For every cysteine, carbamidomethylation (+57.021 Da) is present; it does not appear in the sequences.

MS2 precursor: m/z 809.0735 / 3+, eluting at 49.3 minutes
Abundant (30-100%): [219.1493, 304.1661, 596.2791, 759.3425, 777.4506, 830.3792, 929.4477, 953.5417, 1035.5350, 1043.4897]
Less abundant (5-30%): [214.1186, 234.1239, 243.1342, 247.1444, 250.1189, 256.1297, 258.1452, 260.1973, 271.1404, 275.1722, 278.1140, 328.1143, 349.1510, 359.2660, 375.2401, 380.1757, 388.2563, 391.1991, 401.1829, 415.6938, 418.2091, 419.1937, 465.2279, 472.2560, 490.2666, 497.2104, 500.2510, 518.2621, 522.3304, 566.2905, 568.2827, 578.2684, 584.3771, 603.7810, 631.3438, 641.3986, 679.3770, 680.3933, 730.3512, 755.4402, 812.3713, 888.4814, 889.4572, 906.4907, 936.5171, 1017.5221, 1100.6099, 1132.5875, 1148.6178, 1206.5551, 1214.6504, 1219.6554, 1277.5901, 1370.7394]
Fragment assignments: y2 260.1973 | y7 777.4506 | y8 906.4907 | y9 1035.5350 | y10 1148.6178 | y11 1219.6554 | b5 497.2104 | b6 596.2791 | b7 759.3425 | b7(2+) 380.1757 | b8 830.3792 | b8(2+) 415.6938 | b9 929.4477 | b9(2+) 465.2279 | b10 1043.4897 | b11 1206.5551 | b11(2+) 603.7810 | b12 1277.5901 | y8-H2O 888.4814 | y9-H2O 1017.5221 | b6-H2O 578.2684 | b8-H2O 812.3713 | a6 568.2827 | int(NV) 214.1186 | int(LE) 243.1342 | int(NY-CO) 250.1189 | int(NY) 278.1140 | int(NYA) 349.1510 | int(P[+15.9949]GAYI) 518.2621 | int(P[+15.9949]GAYIL) 631.3438
Candidate peptides:
#1 HTGSNVYAVNYALEEP[+15.9949]GAYILK, 0.45
Neutral mass: 2424.199 Da

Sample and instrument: The digest was prepared with trypsin. Recorded on Orbitrap Fusion Lumos.